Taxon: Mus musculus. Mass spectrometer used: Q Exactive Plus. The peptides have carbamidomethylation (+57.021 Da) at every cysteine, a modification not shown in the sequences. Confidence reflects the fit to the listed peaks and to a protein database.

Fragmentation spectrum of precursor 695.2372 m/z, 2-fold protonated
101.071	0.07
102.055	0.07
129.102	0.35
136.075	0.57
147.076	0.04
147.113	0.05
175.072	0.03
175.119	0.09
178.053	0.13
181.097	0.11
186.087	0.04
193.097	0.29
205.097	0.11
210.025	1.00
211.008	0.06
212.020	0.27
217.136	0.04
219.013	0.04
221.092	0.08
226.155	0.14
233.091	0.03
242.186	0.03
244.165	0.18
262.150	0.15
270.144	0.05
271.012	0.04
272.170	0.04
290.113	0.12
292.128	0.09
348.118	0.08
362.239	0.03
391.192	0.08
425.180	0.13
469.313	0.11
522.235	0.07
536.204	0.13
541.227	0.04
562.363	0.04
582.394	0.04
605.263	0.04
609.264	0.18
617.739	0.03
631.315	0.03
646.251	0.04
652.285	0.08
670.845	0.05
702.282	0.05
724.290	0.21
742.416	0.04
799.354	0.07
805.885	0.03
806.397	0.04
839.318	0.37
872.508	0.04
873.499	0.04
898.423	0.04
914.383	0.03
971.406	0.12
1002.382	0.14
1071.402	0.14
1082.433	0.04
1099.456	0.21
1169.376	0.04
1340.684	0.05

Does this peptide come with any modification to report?
Yes. Reportable: phosphorylation on S3.

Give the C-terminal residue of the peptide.
Arginine [R].

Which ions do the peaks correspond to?
imm Y = 136.08, y7+ = 839.32, a2+ = 193.10, y6+ = 724.29, y5+ = 609.26, y2+ = 262.15, y9-H3PO4+ = 1071.40, y8+ = 1002.38, y9-H3PO4++ = 536.20, b3-H3PO4+ = 290.11, y1+ = 175.12, y3+ = 391.19, b2+ = 221.09, int. SME = 348.12, imm E = 102.06, y4+ = 522.24, y9+ = 1169.38, parent-H3PO4++ = 646.25, y10-H3PO4++ = 617.74

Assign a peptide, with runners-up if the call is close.
GYS[Phospho]YDDSMESR, high